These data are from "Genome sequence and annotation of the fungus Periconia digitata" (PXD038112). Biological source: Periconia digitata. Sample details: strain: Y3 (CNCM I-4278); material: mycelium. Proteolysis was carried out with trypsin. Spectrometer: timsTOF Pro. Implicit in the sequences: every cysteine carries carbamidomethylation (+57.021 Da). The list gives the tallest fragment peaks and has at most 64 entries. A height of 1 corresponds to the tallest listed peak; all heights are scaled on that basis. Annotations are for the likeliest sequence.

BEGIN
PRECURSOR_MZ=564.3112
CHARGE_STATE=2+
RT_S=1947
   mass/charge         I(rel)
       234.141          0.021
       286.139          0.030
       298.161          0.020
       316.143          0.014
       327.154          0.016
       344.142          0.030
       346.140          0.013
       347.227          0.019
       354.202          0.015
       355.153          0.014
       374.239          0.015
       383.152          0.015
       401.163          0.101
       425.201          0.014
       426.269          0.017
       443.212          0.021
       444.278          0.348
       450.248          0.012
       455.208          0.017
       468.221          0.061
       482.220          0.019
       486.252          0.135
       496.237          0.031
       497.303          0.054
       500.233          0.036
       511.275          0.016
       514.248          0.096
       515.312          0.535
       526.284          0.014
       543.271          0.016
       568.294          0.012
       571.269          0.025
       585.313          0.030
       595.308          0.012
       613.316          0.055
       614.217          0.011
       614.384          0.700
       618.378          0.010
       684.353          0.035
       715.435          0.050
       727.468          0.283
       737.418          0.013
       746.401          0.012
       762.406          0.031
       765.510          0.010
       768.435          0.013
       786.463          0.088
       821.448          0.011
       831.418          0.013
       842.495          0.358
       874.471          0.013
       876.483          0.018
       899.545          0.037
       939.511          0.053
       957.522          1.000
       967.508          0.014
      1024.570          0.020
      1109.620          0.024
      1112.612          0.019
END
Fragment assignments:
mz,ion
234.141,y(2) +SK
347.227,y(3) +L
444.278,y(4) +P
515.312,y(5) +A
614.384,y(6) +V
727.468,y(7) +L
842.495,y(8) +D
957.522,y(9) +D
286.139,b(3) +GID
401.163,b(4) +D
514.248,b(5) +L
613.316,b(6) +V
684.353,b(7) +A
426.269,y(4)-H2O
497.303,y(5)-H2O
939.511,y(9)-H2O
383.152,b(4)-H2O
496.237,b(5)-H2O
595.308,b(6)-H2O
876.483,b(9)-H2O
486.252,a(5)
344.142,internal IDD
443.212,internal DDLV
Candidate sequences:
* GIDDLVAPLSK (99%)
Modified residues: none; Molecular formula: C50H86N12O17; Calculated mass: 1126.6234 Da; Mass error: -13.8 ppm; Share of listed intensity explained: 84%; From protein: Peptidase M20 dimerisation domain-containing protein (PDIGIT_LOCUS6745, A0A9W4XUT8); Protein positions: 359-369; Organism: Periconia digitata; Measured neutral mass: 1126.608 Da; Residues whose order the peaks leave open: G1-I2, S10-K11